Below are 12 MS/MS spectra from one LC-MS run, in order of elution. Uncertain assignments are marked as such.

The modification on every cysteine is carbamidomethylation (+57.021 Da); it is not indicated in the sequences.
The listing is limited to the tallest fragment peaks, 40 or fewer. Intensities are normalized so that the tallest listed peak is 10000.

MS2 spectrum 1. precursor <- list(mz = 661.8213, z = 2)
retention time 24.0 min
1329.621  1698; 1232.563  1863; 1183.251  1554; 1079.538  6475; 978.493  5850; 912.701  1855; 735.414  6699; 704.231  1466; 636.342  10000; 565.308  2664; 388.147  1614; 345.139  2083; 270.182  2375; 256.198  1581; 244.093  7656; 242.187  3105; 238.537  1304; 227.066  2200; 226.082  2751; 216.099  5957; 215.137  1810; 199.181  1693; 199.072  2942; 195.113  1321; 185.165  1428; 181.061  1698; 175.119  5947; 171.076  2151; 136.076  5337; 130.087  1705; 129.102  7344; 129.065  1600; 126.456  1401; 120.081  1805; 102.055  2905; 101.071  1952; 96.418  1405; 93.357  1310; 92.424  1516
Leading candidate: NETNEVANYLR
Confidence: 0.99
Modifications: none
What each peak is: 102.055 imm E; 136.076 imm Y; 175.119 y1+; 216.099 a2+; 226.082 b2-H2O+; 227.066 b2-NH3+; 244.093 b2+; 345.139 b3+; 565.308 y4+; 636.342 y5+; 735.414 y6+; 978.493 y8+; 1079.538 y9+

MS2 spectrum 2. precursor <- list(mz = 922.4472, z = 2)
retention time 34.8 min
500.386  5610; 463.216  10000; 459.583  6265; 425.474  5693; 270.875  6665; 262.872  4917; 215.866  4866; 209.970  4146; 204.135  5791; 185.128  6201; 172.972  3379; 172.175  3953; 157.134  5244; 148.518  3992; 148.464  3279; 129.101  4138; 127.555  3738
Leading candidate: ALLDGTSIHECALGSDGK
Confidence: 0.60
What each peak is: 129.101 y1-H2O+; 157.134 a2+; 185.128 b2+; 204.135 y2+; 463.216 y5+

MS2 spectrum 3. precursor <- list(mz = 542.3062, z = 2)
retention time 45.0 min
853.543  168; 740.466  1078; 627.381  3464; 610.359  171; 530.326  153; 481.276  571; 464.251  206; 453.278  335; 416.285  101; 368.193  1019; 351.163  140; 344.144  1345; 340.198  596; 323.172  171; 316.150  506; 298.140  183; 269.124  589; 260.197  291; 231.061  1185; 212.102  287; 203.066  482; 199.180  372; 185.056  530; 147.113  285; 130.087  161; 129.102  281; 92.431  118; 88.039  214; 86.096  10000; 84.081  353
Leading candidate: DDILPNGVIK
Confidence: 0.99
Modifications: none
Protein: Bifunctional DNA-directed RNA polymerase subunit beta-beta' (rpoBC, O25806)
Position in protein: 1067-1076
What each peak is: 84.081 imm K-NH3; 86.096 imm L/I; 88.039 a1+; 129.102 y1-H2O+; 130.087 y1-NH3+; 147.113 y1+; 203.066 a2+; 212.102 int. PN; 231.061 b2+; 260.197 y2+; 269.124 int. PNG; 316.150 a3+; 344.144 b3+; 368.193 int. PNGV; 416.285 y4+; 481.276 int. PNGVI; 530.326 y5+; 610.359 y6-NH3+; 627.381 y6+; 740.466 y7+; 853.543 y8+

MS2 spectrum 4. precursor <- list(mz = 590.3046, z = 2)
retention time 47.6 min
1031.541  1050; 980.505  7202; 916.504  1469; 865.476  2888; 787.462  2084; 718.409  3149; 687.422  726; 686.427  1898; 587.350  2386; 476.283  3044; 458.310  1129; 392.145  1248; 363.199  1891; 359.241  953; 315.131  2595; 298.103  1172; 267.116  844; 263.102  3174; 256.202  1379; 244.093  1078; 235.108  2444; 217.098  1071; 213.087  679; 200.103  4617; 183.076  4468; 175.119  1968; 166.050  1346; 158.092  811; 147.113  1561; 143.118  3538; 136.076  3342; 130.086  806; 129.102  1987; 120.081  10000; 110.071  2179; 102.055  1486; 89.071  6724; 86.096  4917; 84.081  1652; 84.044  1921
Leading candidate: AQDFEILTSR
Confidence: 0.99
Modifications: none
Protein: Polyribonucleotide nucleotidyltransferase (pnp, O25812)
Position in protein: 80-89
What each peak is: 84.044 imm E-H2O; 86.096 imm L/I; 102.055 imm E; 120.081 imm F; 158.092 y1-NH3+; 175.119 y1+; 183.076 b2-NH3+; 200.103 b2+; 235.108 int. DF-CO; 244.093 int. QD; 263.102 int. DF; 298.103 b3-NH3+; 315.131 b3+; 363.199 y3+; 392.145 int. DFE; 476.283 y4+; 718.409 y6+; 865.476 y7+; 980.505 y8+

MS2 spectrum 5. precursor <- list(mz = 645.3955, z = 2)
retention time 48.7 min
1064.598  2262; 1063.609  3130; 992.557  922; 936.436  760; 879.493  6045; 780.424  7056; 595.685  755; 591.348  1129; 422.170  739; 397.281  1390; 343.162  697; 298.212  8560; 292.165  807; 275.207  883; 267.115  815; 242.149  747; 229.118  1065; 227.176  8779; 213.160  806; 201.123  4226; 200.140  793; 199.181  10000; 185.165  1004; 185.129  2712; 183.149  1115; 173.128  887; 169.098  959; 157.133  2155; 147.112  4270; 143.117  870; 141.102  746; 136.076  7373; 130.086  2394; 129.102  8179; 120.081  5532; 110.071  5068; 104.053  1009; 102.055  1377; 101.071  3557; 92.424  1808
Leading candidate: ILALVGGIDYKK
Confidence: 0.99
Modifications: none
What each peak is: 129.102 y1-H2O+; 130.086 y1-NH3+; 136.076 imm Y; 147.112 y1+; 157.133 int. LA-CO; 185.129 int. LA; 185.165 int. LV-CO; 199.181 a2+; 201.123 int. ID-CO; 213.160 int. LV; 227.176 b2+; 229.118 int. ID; 275.207 y2+; 292.165 int. YK; 298.212 b3+; 343.162 int. GGID; 397.281 int. LALV; 780.424 y7+; 879.493 y8+; 1063.609 y10+

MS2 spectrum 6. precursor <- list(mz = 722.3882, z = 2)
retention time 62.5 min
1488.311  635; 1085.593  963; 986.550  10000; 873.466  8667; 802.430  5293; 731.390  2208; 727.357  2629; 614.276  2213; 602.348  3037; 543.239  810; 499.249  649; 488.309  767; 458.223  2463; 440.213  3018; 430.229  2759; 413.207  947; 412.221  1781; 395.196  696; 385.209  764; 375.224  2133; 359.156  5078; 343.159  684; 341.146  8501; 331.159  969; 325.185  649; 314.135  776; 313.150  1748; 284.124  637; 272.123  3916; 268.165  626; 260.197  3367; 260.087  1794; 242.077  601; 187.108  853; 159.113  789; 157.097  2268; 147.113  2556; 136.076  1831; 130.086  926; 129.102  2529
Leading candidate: VGDSVIAAEGGLDIK
Confidence: 0.99
Modifications: none
Protein: Large ribosomal subunit protein uL2 (rplB, P56030)
Position in protein: 112-126
What each peak is: 129.102 a2+; 130.086 y1-NH3+; 147.113 y1+; 157.097 b2+; 159.113 int. SV-CO; 187.108 int. SV; 242.077 int. GDS-H2O; 260.087 int. GDS; 260.197 y2+; 272.123 b3+; 331.159 a4+; 341.146 b4-H2O+; 343.159 int. GGLD; 359.156 b4+; 375.224 y3+; 385.209 int. IAAE; 430.229 a5+; 440.213 b5-H2O+; 458.223 b5+; 488.309 y4+; 602.348 y6+; 731.390 y7+; 802.430 y8+; 873.466 y9+; 986.550 y10+

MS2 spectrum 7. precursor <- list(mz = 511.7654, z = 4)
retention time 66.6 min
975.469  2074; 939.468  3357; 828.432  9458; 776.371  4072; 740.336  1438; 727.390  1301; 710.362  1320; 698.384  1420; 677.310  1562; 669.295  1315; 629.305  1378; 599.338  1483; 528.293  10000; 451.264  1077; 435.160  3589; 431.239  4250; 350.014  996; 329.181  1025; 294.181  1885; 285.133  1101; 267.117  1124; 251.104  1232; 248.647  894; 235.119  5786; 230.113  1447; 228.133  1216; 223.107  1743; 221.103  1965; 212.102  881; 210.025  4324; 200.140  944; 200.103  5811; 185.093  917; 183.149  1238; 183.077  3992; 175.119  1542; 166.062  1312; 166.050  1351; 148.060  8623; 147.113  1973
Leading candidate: AQVSHYAAFLQTQAPHFK
Confidence: 0.99
Modifications: none
What each peak is: 147.113 y1+; 183.077 b2-NH3+; 200.103 b2+; 200.140 int. QV-CO; 212.102 int. QT-H2O; 228.133 int. QV; 230.113 int. QT; 235.119 int. PH; 285.133 int. HF; 294.181 y2+; 431.239 y3+; 528.293 y4+; 669.295 b6-NH3+; 710.362 y6-NH3+; 727.390 y6+; 740.336 b7-NH3+; 828.432 y7+; 939.468 y8-NH3+; 975.469 b9+

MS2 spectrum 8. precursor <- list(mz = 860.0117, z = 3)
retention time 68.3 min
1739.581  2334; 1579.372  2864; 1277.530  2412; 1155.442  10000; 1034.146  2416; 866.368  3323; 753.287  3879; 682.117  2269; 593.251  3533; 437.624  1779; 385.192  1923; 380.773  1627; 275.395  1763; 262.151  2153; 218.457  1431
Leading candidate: TCASCNALSESEICEICSDESR
Confidence: 0.60
What each peak is: 262.151 y2+; 593.251 y5+; 753.287 y6+; 866.368 y7+; 1155.442 y9+

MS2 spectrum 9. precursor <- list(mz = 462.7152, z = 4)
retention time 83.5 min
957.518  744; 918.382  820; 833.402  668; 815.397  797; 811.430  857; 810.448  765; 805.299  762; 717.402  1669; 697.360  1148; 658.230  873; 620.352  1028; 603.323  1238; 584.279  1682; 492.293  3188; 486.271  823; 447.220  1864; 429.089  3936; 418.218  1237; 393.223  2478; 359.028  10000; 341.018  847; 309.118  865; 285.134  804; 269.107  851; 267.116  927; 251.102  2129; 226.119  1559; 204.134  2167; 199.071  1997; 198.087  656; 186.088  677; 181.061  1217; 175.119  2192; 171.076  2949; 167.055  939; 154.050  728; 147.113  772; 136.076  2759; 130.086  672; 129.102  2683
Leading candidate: ESQDYMHFLLHNEGK
Confidence: 0.99
Modifications: none
Protein: Fumarate reductase flavoprotein subunit (frdA, O06913)
Position in protein: 473-487
What each peak is: 129.102 y1-H2O+; 130.086 y1-NH3+; 136.076 imm Y; 147.113 y1+; 199.071 b2-H2O+; 204.134 y2+; 447.220 y4+; 584.279 y5+; 697.360 y6+; 810.448 y7+; 957.518 y8+

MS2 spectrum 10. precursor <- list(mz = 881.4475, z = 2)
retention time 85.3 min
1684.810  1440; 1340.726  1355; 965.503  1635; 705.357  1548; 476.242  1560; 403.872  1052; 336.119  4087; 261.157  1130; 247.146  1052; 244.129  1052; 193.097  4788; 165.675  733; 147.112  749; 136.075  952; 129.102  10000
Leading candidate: KINYYDFLTQTNNK
Confidence: 0.90
Modifications: none
Protein: Serine/threonine-protein kinase CtkA (ctkA, Q9ZKJ5)
Position in protein: 222-235
What each peak is: 129.102 y1-H2O+; 136.075 imm Y; 147.112 y1+; 244.129 y2-NH3+; 261.157 y2+; 476.242 y4+; 705.357 y6+; 965.503 y8+

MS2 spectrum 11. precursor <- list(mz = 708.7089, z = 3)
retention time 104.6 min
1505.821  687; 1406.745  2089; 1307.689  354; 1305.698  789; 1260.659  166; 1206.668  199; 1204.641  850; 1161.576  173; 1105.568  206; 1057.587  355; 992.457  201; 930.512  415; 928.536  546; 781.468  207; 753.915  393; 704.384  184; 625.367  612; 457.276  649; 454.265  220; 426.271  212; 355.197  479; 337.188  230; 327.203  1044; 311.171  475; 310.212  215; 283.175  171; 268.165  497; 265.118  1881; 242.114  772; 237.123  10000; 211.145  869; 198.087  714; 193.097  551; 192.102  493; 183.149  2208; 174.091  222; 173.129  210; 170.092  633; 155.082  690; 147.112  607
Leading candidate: TYSGPIVTTFEFRPAPNVK
Confidence: 0.99
Modifications: none
Protein: DNA translocase FtsK (ftsK, O25722)
Position in protein: 442-460
What each peak is: 147.112 y1+; 155.082 int. GP; 183.149 int. PI-CO; 211.145 int. PI; 237.123 a2+; 242.114 int. SGP; 265.118 b2+; 268.165 int. GPI; 310.212 int. PIV; 311.171 int. PNV; 355.197 int. SGPI; 457.276 y4+; 625.367 y6+; 781.468 y7+; 928.536 y8+; 930.512 y17++; 1057.587 y9+; 1204.641 y10+; 1305.698 y11+; 1406.745 y12+; 1505.821 y13+

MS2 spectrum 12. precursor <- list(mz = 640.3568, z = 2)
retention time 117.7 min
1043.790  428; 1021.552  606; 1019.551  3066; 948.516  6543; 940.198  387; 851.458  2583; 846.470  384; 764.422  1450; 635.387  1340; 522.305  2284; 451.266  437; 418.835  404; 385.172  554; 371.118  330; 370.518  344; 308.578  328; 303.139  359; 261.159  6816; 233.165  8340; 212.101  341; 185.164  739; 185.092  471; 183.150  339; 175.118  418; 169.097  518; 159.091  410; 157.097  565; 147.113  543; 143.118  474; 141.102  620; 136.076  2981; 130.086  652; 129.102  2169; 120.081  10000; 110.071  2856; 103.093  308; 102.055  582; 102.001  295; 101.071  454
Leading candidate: FLAPSEIAYLR
Confidence: 0.90
Also possible: FLAPSEIAYIR [0.10]
The sequence fits with Ile and with Leu.
Modifications: none
Protein: Uncharacterized metallophosphoesterase HP_1044 (HP_1044, O25685)
Position in protein: 353-363
What each peak is under the best match: 102.055 imm E; 120.081 imm F; 136.076 imm Y; 141.102 int. AP-CO; 157.097 int. PS-CO; 169.097 int. AP; 175.118 y1+; 185.092 int. PS; 233.165 a2+; 261.159 b2+; 385.172 int. APSE; 451.266 y3+; 522.305 y4+; 635.387 y5+; 764.422 y6+; 851.458 y7+; 948.516 y8+; 1019.551 y9+

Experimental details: Recorded for this sample: organism: Helicobacter pylori. enzyme=trypsin.